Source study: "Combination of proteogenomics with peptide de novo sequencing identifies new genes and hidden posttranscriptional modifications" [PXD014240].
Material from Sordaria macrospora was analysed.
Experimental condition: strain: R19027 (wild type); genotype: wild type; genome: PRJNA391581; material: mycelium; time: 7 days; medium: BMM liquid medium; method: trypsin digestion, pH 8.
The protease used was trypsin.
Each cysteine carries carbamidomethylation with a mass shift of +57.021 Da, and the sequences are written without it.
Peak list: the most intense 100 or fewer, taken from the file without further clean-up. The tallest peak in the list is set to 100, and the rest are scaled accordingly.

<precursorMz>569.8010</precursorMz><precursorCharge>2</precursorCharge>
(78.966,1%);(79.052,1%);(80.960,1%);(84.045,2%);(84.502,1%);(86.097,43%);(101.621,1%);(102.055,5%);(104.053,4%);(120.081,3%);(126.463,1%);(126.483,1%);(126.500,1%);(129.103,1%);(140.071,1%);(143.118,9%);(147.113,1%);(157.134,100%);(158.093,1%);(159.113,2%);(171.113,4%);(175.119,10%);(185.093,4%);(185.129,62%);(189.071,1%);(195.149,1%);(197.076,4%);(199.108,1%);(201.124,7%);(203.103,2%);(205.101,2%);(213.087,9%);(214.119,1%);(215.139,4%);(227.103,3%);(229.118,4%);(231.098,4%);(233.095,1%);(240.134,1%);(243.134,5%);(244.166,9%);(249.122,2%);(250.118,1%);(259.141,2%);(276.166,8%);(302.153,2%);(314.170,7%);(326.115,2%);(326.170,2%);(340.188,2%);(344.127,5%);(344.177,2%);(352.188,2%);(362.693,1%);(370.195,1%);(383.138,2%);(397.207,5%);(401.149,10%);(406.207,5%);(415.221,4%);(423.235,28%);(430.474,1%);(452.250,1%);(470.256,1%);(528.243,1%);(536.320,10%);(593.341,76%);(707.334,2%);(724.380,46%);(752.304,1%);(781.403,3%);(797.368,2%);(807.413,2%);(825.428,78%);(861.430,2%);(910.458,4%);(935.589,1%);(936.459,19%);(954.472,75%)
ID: ALETMGLFTR (prob. 0.99)
PTMs: none | Chemical formula: C50H83N13O15S | Theoretical neutral mass: 1137.5852 Da | Cleavages seen: 8 of 9 | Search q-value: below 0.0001 | Measured neutral mass: 1137.587 Da | Order not shown by the fragments: A1-L2
Labelled peaks:
m/z 84.045: immonium E-H2O
m/z 86.097: immonium L/I
m/z 102.055: immonium E
m/z 104.053: immonium M
m/z 120.081: immonium F
m/z 143.118: int GL-CO
m/z 157.134: a2
m/z 158.093: y1-NH3
m/z 171.113: int GL
m/z 175.119: y1
m/z 185.129: b2
m/z 189.071: int MG
m/z 203.103: int ET-CO
m/z 205.101: int TM-CO
m/z 213.087: int ET-H2O
m/z 215.139: int LE-CO
m/z 231.098: int ET
m/z 233.095: int TM
m/z 243.134: int LE
m/z 249.122: int FT
m/z 259.141: y2-NH3
m/z 276.166: y2
m/z 302.153: int MGL
m/z 314.170: b3
m/z 362.693: y6^2
m/z 397.207: b4-H2O
m/z 406.207: y3-NH3
m/z 415.221: b4
m/z 423.235: y3
m/z 536.320: y4
m/z 593.341: y5
m/z 724.380: y6
m/z 807.413: y7-H2O
m/z 825.428: y7
m/z 936.459: y8-H2O
m/z 954.472: y8